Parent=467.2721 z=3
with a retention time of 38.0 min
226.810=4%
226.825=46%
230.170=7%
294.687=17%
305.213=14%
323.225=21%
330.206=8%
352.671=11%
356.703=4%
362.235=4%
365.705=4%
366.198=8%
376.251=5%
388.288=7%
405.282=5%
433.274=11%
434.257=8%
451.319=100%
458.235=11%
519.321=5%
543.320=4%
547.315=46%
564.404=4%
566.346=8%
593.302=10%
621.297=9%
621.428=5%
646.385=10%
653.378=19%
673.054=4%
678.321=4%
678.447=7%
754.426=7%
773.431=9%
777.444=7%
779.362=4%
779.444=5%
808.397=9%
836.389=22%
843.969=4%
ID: (tmtpro)-GANVTSDK(tmtpro)
Est. probability: 99%
Elemental formula: C47[13C]14H104N12[15N]4O20 | Monoisotopic mass: 1398.7964 Da | Precursor mass error: -1.4 ppm | Stretches of unproven order: none
What each peak is: 305.21 (intact tag) | 362.24 (b1) | 405.28 (a2) | 433.27 (b2) | 451.32 (y1) | 519.32 (a3) | 547.32 (b3) | 566.35 (y2) | 646.39 (b4) | 653.38 (y3) | 754.43 (y4)

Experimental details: Cleavage enzyme: trypsin. The measurements were made on Orbitrap Fusion Lumos.